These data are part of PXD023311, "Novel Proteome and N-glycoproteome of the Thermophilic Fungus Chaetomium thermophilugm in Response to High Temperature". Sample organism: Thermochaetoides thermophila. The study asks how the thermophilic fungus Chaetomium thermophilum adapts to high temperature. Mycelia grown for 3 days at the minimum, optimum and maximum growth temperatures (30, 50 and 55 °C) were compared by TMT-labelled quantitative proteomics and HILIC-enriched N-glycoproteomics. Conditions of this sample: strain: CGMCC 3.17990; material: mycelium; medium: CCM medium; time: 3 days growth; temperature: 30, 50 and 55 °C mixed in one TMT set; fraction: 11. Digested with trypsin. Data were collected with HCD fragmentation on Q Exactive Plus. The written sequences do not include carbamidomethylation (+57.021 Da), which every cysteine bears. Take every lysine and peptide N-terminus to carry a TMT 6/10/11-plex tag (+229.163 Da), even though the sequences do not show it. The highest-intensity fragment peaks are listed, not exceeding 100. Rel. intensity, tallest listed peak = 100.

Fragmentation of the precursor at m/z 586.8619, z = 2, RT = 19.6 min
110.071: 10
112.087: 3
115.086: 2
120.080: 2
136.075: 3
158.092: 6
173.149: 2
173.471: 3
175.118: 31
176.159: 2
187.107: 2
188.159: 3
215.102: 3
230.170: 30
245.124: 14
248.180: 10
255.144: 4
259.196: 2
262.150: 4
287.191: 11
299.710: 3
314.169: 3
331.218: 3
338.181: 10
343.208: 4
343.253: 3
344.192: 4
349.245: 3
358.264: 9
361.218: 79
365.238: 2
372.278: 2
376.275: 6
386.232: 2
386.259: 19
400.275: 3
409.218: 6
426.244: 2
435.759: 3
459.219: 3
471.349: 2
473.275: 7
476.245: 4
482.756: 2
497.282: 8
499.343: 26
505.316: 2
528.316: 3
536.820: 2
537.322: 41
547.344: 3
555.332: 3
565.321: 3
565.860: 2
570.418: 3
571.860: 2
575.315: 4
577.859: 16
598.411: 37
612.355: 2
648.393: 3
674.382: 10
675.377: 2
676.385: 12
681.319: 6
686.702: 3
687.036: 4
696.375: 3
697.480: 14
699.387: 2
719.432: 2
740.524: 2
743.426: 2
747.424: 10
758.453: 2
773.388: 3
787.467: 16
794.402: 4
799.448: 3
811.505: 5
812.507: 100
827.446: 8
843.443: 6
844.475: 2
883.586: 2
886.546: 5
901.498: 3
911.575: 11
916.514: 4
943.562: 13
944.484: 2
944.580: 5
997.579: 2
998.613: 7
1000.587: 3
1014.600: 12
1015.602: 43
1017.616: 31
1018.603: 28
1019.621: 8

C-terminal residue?
R (arginine).

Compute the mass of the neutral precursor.
1171.709 Da, which is the difference m/z − 1.00728 multiplied by 2.

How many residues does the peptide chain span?
Length: 9 residues.

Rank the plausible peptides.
{"GVIVVDVSR": "almost certain"}

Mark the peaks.
imm. R-NH3 112.087, y1-NH3 158.092, y1 175.118, int. VS 187.107, int. VD 215.102, tag ion 230.170, y2-NH3 245.124, a1 259.196, y2 262.150, b1 287.191, int. VVD 314.169, y3-H2O 343.208, y3-NH3 344.192, a2 358.264, y3 361.218, b2 386.259, y4-NH3 459.219, a3 471.349, y4 476.245, b3 499.343, a4 570.418, y5 575.315, p-H2O(2+) 577.859, b4 598.411, y6 674.382, b5 697.480, y7 787.467, b6 812.507, a7 883.586, b7 911.575, b8 998.613

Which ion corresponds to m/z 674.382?
The ion observed at m/z 674.382 is y6. It represents the last 6 residues (VVDVSR), charge 1+.

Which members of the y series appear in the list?
y1, y2, y3, y4, y5, y6 and y7.

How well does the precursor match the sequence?
Calculated m/z: 586.8637; error: -3.0 ppm.

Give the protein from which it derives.
Peroxin 22-like protein (CTHT_0007180, G0RYM1, Chaetomium thermophilum), residues 388 to 396.